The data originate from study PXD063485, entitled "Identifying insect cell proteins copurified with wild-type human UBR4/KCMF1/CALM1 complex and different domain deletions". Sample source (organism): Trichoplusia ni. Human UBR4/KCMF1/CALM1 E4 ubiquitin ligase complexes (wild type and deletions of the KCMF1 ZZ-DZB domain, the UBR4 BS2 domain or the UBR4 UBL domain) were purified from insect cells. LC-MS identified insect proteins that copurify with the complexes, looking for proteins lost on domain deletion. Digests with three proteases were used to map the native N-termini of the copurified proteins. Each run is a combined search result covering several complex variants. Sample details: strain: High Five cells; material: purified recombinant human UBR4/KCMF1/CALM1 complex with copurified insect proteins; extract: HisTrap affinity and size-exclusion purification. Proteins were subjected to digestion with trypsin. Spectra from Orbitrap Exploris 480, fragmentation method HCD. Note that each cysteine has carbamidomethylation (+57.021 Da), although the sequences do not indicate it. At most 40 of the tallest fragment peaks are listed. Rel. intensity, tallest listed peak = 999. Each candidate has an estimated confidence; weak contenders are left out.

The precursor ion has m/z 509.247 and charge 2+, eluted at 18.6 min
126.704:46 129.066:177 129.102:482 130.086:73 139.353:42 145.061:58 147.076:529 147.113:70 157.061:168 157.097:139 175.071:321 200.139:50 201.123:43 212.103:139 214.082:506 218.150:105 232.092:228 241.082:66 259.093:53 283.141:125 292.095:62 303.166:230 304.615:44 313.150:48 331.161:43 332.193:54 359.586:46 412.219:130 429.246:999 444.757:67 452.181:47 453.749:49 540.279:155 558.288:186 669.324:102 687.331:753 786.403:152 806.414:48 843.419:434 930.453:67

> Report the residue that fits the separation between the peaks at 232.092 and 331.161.
The distance between the peaks is 99.069, which fits the residue mass of valine (V), 99.068.

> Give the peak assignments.
y(1) (147.113), y(2) (218.150), y(3) (332.193), y(4) (429.246), y(5) (558.288), y(6) (687.331), y(7) (786.403), y(8) (843.419), y(9) (930.453), b(2) (175.071), b(3) (232.092), b(4) (331.161), y(1)-H2O (129.102), y(1)-NH3 (130.086), y(2)-H2O (200.139), y(2)-NH3 (201.123), y(4)-NH3 (412.219), y(5)-H2O (540.279), y(6)-H2O (669.324), b(2)-H2O (157.061), b(3)-H2O (214.082), b(4)-H2O (313.150), a(2) (147.076), a(4) (303.166), int SG (145.061), int GV (157.097), int PN (212.103), int EE-H2O (241.082), int EE (259.093), int PNA (283.141)

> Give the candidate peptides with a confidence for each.
SSGVEEPNAK [very strong]